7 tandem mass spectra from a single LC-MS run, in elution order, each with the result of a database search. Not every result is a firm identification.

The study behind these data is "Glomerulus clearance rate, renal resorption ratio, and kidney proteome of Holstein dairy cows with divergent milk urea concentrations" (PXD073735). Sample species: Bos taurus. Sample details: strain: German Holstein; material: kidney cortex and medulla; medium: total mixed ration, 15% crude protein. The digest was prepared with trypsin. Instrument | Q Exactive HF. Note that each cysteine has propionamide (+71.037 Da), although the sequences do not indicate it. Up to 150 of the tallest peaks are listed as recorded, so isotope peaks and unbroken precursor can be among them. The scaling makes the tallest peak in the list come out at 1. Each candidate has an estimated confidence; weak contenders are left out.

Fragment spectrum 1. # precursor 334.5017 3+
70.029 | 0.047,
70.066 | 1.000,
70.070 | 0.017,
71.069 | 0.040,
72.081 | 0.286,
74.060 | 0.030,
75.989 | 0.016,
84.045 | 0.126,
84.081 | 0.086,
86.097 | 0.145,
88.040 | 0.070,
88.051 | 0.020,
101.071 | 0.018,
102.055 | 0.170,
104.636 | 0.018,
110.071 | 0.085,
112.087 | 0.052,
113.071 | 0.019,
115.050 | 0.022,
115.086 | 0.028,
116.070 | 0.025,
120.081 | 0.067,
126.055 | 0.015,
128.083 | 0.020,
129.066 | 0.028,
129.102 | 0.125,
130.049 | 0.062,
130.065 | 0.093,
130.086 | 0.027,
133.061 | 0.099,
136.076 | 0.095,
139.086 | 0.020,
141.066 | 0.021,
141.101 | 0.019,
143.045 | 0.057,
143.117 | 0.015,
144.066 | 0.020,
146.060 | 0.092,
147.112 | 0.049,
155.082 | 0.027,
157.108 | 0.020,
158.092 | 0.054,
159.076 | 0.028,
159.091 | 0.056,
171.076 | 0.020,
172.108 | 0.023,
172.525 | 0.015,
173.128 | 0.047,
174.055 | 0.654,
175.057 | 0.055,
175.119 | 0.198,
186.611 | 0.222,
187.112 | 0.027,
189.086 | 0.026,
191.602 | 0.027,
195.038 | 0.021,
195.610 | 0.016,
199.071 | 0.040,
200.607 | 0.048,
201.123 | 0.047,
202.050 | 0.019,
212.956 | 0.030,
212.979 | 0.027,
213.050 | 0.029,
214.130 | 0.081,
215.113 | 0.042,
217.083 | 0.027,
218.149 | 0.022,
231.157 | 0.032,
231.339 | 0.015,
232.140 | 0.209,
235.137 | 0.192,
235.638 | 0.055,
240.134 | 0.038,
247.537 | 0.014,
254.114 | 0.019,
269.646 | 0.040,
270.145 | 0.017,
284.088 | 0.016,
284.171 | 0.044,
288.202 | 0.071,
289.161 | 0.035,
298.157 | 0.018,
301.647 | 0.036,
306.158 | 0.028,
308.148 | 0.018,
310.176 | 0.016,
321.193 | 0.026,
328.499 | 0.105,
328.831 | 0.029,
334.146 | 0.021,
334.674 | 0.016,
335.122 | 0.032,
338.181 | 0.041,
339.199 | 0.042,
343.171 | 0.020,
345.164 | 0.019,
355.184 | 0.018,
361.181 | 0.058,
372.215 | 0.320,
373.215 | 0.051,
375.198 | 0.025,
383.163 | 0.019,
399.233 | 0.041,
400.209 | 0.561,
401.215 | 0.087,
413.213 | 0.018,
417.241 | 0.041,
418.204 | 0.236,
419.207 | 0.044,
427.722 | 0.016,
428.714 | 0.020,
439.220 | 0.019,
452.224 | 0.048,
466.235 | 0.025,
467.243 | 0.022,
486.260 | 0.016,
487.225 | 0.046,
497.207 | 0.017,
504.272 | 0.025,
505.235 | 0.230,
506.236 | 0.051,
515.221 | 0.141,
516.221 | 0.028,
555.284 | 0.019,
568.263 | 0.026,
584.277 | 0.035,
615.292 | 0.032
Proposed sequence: RGWPSGEGR
Conf.: confident, 99%
Mass error: -0.6 ppm
Matched intensity: 46%
Backbone bonds with an ion: 7 of 8
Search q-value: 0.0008
Species: Bos taurus
Assigned peaks: y1 (175.119), y2 (232.140), y3 (361.181), y4 (418.204), y5 (505.235), y6^2 (301.647), b2 (214.130), b3 (400.209), b3^2 (200.607), y1-H2O (157.108), y1-NH3 (158.092), y2-NH3 (215.113), y3-H2O (343.171), y5-H2O (487.225), y6-H2O (584.277), b3-H2O^2 (191.602), a3 (372.215), prec-H2O^3 (328.499), imm(P) (70.066), imm(E-H2O) (84.045), imm(E) (102.055), imm(R-NH3) (112.087), imm(W) (159.091), imm(P) iso1 (71.069), prec-H2O^3 iso1 (328.831), a3 iso1 (373.215), b3 iso1 (401.215), y4 iso1 (419.207), y5 iso1 (506.236)

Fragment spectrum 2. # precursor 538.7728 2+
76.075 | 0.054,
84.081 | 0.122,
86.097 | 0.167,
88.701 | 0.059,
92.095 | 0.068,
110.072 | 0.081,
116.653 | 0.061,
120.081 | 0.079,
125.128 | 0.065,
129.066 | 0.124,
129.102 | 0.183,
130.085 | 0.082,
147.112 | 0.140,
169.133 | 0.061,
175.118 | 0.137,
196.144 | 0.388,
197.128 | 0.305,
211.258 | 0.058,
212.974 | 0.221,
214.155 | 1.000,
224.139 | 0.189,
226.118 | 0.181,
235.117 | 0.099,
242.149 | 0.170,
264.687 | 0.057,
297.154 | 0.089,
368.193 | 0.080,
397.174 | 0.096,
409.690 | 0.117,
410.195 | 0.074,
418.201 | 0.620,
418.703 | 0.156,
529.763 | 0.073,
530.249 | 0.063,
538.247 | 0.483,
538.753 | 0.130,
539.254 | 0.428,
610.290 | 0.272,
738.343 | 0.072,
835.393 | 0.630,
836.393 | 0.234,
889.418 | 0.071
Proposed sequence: QIPQAAASM[Dioxidation]K
Conf.: fairly confident, 85%
Mass error: -2.0 ppm
Matched intensity: 61%
Backbone bonds with an ion: 5 of 9
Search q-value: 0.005
Species: Bos taurus
Assigned peaks: y1 (147.112), y3 (397.174), y6 (610.290), y7 (738.343), y8 (835.393), y8^2 (418.201), b2 (242.149), y1-H2O (129.102), y1-NH3 (130.085), y8-NH3^2 (409.690), b2-H2O (224.139), a2 (214.155), prec-H2O^2 (529.763), internal PQ (226.118), internal PQA (297.154), internal PQAA (368.193), imm(K-NH3) (84.081), imm(L/I) (86.097), y8-NH3^2 iso1 (410.195), y8^2 iso1 (418.703), y8 iso1 (836.393)

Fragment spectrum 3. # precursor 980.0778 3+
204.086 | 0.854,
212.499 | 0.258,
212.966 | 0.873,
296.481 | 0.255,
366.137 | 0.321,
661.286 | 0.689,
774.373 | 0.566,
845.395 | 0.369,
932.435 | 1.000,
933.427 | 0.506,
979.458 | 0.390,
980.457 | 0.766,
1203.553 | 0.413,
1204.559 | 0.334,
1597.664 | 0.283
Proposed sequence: AGGQEEEKEQ[Deamidated]MEEEEGDVSALGQGEDR picked at isotope +1
Conf.: doubtful, 20%
Other possibilities: AGGQ[Deamidated]EEEKEQMEEEEGDVSALGQGEDR picked at isotope +1 (doubtful, 20%); AGGQEEEKEQMEEEEGDVSALGQGEDR picked at isotope +2 (doubtful, 15%)
A deamidated peptide is hard to tell from a heavier isotope of the unmodified one.
Assigned peaks under the best match: y6 (661.286), y7 (774.373), y8 (845.395), y9 (932.435), y12 (1203.553), y12 iso1 (1204.559)

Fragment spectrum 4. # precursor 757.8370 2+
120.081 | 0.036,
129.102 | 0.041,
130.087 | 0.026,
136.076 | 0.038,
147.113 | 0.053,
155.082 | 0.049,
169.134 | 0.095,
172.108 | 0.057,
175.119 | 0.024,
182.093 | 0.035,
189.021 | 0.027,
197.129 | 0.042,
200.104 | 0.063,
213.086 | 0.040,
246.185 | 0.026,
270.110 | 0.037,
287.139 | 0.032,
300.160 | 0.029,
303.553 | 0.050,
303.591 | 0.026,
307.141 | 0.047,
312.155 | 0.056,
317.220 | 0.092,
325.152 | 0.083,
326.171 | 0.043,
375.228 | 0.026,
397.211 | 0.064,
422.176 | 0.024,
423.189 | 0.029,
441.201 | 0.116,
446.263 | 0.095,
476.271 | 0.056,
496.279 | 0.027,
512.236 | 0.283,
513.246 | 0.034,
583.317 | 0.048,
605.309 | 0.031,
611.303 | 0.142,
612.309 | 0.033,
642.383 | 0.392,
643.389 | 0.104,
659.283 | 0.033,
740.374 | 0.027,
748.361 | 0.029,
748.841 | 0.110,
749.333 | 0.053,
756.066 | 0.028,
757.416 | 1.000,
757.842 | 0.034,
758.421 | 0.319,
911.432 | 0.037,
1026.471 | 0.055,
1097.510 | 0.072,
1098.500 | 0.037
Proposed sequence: QASMADYE[Methyl]ETVEK
Conf.: leaning, 70%
Other possibilities: QASMADYEE[Methyl]TVEK (doubtful, 15%)
Too few site-determining ions to place the modification firmly.
Species: Bos taurus
Assigned peaks under the best match: y1 (147.113), y3 (375.228), y4 (476.271), y5 (605.309), y6 (748.361), y7 (911.432), y8 (1026.471), y9 (1097.510), b2 (200.104), b3 (287.139), y1-H2O (129.102), y1-NH3 (130.087), b2-H2O (182.093), b3-NH3 (270.110), a2 (172.108), prec-H2O^2 (748.841), prec-NH3^2 (749.333), prec^2 (757.842), imm(Y) (136.076)

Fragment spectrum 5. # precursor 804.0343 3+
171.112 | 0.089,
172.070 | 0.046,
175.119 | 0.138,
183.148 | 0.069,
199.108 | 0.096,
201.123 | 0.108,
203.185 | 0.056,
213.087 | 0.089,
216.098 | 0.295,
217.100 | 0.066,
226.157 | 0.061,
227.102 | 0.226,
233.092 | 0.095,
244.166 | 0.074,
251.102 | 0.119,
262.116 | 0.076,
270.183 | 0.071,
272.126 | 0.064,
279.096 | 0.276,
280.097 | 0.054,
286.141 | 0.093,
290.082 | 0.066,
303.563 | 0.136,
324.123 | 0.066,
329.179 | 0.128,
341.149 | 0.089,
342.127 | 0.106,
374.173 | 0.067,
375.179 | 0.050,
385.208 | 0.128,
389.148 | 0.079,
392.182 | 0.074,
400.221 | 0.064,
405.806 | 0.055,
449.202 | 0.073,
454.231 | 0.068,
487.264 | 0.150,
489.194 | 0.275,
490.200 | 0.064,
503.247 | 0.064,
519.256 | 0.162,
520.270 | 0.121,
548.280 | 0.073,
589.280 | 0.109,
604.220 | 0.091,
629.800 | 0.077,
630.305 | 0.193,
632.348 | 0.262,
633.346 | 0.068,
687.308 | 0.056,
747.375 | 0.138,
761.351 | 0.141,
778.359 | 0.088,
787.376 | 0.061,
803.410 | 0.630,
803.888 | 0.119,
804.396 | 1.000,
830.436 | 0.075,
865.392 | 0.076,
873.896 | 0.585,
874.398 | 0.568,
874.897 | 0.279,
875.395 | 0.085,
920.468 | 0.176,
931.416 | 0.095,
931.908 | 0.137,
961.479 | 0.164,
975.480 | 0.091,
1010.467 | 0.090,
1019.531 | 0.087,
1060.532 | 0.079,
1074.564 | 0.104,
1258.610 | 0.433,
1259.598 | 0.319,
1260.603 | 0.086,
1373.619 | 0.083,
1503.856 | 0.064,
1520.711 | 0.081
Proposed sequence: YDLGVDPEFDPADDLDGGTNKR picked at isotope +1
Conf.: confident, 99%
Matched intensity: 43%
Backbone bonds with an ion: 12 of 21
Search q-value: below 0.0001
Species: Bos taurus
Assigned peaks: y1 (175.119), y6 (632.348), y7 (747.375), y9 (975.480), y12 (1258.610), y12^2 (629.800), y13 (1373.619), y13^2 (687.308), y14 (1520.711), y16^2 (873.896), y17^2 (931.416), b2 (279.096), b3 (392.182), b4 (449.202), b5 (548.280), y16-NH3^2 (865.392), b3-H2O (374.173), a2 (251.102), internal GGT (216.098), internal LGV (270.183), internal GVD (272.126), internal DLG (286.141), internal DPE (342.127), internal DLGV (385.208), internal GGT iso1 (217.100), b2 iso1 (280.097), y12^2 iso1 (630.305), y6 iso1 (633.346), y16^2 iso1 (874.398), y16^2 iso2 (874.897), y16^2 iso3 (875.395)

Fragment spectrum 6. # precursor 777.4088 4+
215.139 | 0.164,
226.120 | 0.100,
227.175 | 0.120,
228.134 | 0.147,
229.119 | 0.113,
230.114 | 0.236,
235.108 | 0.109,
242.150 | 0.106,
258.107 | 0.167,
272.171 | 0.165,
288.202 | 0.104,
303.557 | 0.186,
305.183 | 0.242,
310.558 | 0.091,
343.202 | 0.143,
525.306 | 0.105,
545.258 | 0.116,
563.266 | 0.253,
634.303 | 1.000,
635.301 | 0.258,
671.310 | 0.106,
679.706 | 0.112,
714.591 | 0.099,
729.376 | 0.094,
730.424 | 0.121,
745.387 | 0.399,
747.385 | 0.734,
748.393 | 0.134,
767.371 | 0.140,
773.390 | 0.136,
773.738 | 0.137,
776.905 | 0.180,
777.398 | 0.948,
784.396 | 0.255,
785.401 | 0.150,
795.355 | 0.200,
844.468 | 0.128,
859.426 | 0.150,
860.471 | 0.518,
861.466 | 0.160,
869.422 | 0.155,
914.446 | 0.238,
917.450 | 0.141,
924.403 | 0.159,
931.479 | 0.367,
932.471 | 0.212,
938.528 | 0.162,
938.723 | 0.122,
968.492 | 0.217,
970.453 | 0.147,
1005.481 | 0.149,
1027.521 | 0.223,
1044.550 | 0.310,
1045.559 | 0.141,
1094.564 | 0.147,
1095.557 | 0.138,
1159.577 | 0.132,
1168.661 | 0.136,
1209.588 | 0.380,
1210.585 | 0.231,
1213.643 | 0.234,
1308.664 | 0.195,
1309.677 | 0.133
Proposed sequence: AEGLWNLFLPAVSGLTQVDYALIAEETGK picked at isotope +1
Conf.: fairly confident, 90%
Matched intensity: 51%
Backbone bonds with an ion: 12 of 28
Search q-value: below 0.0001
Species: Bos taurus
Assigned peaks: y3 (305.183), y5 (563.266), y6 (634.303), y7 (747.385), y8 (860.471), y10 (1094.564), y11 (1209.588), y12 (1308.664), b3 (258.107), b6 (671.310), b7 (784.396), b9 (1044.550), y5-H2O (545.258), y7-H2O (729.376), b7-NH3 (767.371), b8-NH3 (914.446), b9-NH3 (1027.521), a3 (230.114), internal LT (215.139), internal LI (227.175), internal NL (228.134), internal YA (235.108), y7 iso1 (748.393), b7 iso1 (785.401), b9 iso1 (1045.559), y10 iso1 (1095.557), y11 iso1 (1210.585), y12 iso1 (1309.677)

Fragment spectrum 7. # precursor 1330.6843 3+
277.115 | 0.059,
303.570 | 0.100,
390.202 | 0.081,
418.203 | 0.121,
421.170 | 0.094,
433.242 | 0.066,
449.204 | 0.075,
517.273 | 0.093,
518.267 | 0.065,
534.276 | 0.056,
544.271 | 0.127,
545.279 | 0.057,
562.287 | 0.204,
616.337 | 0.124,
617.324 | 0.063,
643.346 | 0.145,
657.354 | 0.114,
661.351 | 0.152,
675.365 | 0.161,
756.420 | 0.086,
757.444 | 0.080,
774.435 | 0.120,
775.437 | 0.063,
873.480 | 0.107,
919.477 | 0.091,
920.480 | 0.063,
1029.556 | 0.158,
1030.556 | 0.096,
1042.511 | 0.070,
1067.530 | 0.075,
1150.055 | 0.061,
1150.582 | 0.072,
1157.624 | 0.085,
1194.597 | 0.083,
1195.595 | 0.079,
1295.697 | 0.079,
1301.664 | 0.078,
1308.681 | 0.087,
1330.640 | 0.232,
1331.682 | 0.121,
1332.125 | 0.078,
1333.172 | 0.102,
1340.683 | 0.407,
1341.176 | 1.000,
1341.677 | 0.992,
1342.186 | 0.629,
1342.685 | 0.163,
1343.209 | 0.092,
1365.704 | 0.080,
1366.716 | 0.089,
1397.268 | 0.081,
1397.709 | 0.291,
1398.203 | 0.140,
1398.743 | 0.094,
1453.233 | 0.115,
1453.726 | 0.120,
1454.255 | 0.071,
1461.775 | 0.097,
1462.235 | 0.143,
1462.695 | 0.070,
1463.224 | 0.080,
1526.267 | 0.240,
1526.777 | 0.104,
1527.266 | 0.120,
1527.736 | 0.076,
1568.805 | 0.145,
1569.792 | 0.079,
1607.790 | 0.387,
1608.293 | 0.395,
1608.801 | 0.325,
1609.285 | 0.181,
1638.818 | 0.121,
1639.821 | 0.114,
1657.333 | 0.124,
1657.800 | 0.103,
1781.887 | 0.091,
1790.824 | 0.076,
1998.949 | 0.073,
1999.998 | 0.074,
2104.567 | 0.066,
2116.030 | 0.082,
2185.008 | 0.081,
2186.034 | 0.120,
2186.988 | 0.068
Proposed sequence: LTAFELVYEQIPATLIADSMAAAAMAHQ[Deamidated]GVSAVVVGADR picked at isotope +2
Conf.: fairly confident, 85%
Matched intensity: 66%
Backbone bonds with an ion: 18 of 38
Species: Bos taurus
Assigned peaks: y4 (418.203), y5 (517.273), y6 (616.337), y9 (873.480), y11 (1029.556), y14 (1366.716), y16 (1568.805), y19 (1781.887), y21 (1999.998), y23 (2186.034), y24^2 (1150.055), y28^2 (1341.176), y29^2 (1397.709), y31^2 (1526.267), y32^2 (1607.790), y33^2 (1657.333), b4 (433.242), b5 (562.287), b6 (675.365), b7 (774.435), b10 (1194.597), y30-NH3^2 (1453.233), b5-H2O (544.271), b6-H2O (657.354), b7-H2O (756.420), b8-H2O (919.477), internal FE (277.115), internal FEL (390.202), internal YEQ (421.170), internal TAFE (449.204), b5-H2O iso1 (545.279), b7 iso1 (775.437), b8-H2O iso1 (920.480), y11 iso1 (1030.556), b10 iso1 (1195.595), y28^2 iso1 (1341.677), y28^2 iso2 (1342.186), y28^2 iso3 (1342.685), y29^2 iso1 (1398.203), y30-NH3^2 iso1 (1453.726), y31^2 iso1 (1526.777), y31^2 iso2 (1527.266), y32^2 iso1 (1608.293), y32^2 iso2 (1608.801)